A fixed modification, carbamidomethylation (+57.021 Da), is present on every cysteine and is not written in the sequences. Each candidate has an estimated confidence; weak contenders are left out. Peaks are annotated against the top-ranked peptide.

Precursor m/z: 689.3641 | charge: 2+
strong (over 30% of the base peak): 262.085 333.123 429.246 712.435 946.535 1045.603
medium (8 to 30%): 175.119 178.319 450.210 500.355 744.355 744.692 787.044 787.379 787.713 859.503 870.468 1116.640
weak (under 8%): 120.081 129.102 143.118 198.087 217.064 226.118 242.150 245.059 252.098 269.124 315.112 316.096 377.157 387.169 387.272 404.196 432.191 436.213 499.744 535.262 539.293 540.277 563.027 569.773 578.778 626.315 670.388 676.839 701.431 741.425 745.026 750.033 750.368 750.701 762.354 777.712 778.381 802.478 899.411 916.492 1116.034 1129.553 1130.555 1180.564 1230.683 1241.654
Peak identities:
- 175.119: y1
- 387.272: y3
- 500.355: y4
- 712.435: y6
- 859.503: y7
- 946.535: y8
- 1045.603: y9
- 1116.640: y10
- 1230.683: y11
- 262.085: b2
- 333.123: b3
- 432.191: b4
- 198.087: b2-64
- 245.059: b2-17
- 269.124: b3-64
- 315.112: b3-18
- 316.096: b3-17
- 404.196: a4
- 120.081: immonium F
Interpretation: M(+15.99)NAVSFPDILVR (prob. 0.99)
Mass error: +1.0 ppm
Cleavages seen: 9 of 11
Precursor neutral mass: 1376.714 Da
Peptide ends: one end was not made by the enzyme
Residues the ladder does not order: P7-D8, L10-V11

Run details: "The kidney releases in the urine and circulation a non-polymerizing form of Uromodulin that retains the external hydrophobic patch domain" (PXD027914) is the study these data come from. Conditions of this sample: organism: Homo sapiens; method: Orbitrap Fusion Lumos, trypsin digest, EThcD. Proteolysis: trypsin. The data were collected using HCD fragmentation.